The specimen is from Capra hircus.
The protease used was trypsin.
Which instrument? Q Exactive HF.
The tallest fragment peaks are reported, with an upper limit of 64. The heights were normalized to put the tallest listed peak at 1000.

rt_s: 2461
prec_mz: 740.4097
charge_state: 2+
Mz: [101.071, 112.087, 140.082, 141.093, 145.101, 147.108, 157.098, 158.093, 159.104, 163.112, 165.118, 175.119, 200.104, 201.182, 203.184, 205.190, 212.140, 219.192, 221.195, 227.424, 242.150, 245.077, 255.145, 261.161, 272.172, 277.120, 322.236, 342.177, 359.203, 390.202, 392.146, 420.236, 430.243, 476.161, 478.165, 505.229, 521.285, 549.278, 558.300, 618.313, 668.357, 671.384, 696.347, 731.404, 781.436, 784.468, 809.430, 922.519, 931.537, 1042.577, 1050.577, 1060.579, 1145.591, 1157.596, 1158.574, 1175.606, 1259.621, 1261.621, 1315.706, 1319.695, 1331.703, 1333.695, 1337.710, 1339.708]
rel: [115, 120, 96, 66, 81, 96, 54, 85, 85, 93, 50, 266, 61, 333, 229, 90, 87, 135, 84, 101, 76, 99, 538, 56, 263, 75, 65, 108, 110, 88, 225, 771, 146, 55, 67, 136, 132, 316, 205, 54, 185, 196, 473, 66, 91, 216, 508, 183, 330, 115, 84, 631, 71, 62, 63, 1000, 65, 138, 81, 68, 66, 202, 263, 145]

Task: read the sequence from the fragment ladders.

At charge 2+, a precursor m/z of 740.4097 gives a neutral mass of 1478.805 Da.

y ladder from the C-terminus, baseline water + proton = 19.018:
y1 175.119: +156.101 = R
y2 272.172: +97.053 = P
y3 359.203: +87.031 = S
y4 430.243: +71.040 = A
y5 558.300: +128.057 = Q
y6 671.384: +113.084 = L/I
y7 784.468: +113.084 = L/I
y8 931.537: +147.069 = F
y9 1060.579: +129.042 = E
What remains between the final y ion and the whole peptide (MH+)? 419.23 = D with the terminal +304.21

Here is the b series, read from the N-terminus and starting from a proton (1.007):
b1 420.236: +419.229 = D with the terminal +304.21
b2 549.278: +129.042 = E
b3 696.347: +147.069 = F
b4 809.430: +113.083 = L/I
b5 922.519: +113.089 = L/I
b6 1050.577: +128.058 = Q

Spectrum assigned to [iTRAQ8plex]-DEFLIQASPR (calc. 1478.804 Da). Note that the steps do not separate L from I.

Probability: 99%
Assigned peaks:
* 101.071 = immonium Q
* 112.087 = immonium R-17
* 158.093 = y1-17
* 175.119 = y1
* 200.104 = int. QA
* 242.150 = int. IQ
* 255.145 = y2-17
* 261.161 = int. FL
* 272.172 = y2
* 277.120 = int. EF
* 342.177 = y3-17
* 359.203 = y3
* 390.202 = int. EFL
* 420.236 = b1
* 430.243 = y4
* 521.285 = a2
* 549.278 = b2
* 558.300 = y5
* 668.357 = a3
* 671.384 = y6
* 696.347 = b3
* 731.404 = prec-18^2+
* 781.436 = a4
* 784.468 = y7
* 809.430 = b4
* 922.519 = b5
* 931.537 = y8
* 1042.577 = y9-18
* 1050.577 = b6
* 1060.579 = y9